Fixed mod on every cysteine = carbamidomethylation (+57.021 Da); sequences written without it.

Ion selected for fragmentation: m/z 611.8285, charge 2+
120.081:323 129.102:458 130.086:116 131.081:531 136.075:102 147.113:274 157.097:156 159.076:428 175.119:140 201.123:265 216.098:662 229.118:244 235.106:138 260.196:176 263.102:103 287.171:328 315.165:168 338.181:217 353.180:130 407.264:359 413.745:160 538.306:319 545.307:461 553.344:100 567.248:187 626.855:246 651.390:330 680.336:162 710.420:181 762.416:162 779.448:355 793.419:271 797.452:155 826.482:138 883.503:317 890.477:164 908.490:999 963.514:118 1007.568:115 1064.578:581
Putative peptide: SAGVEQLMFIK, 99%
Mods: none
Chemical formula: C55H91N13O16S
Theoretical neutral mass: 1221.6427 Da
Precursor error: -0.2 ppm
Matched intensity: 68%
Protein: Protein FAM50B (FAM50B, Q9Y247)
Taxon: Homo sapiens
Ion assignments: imm. F 120.08, y1-H2O 129.10, y1-NH3 130.09, a2 131.08, y1 147.11, int(GV) 157.10, b2 159.08, int(VE-CO) 201.12, b3 216.10, int(VE) 229.12, y2 260.20, a4 287.17, b4 315.17, y3 407.26, y4 538.31, y5 651.39, y6-NH3 762.42, y6 779.45, y7-H2O 890.48, y7 908.49, y9 1064.58

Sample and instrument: Species: Homo sapiens. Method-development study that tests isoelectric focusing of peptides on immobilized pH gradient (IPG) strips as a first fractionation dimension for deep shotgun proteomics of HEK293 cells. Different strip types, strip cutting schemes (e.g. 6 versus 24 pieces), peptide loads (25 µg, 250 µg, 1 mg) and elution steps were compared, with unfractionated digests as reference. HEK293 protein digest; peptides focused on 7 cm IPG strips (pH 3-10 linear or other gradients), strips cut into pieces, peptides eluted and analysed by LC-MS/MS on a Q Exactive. The enzyme used for digestion was trypsin. Fragmentation was done with HCD.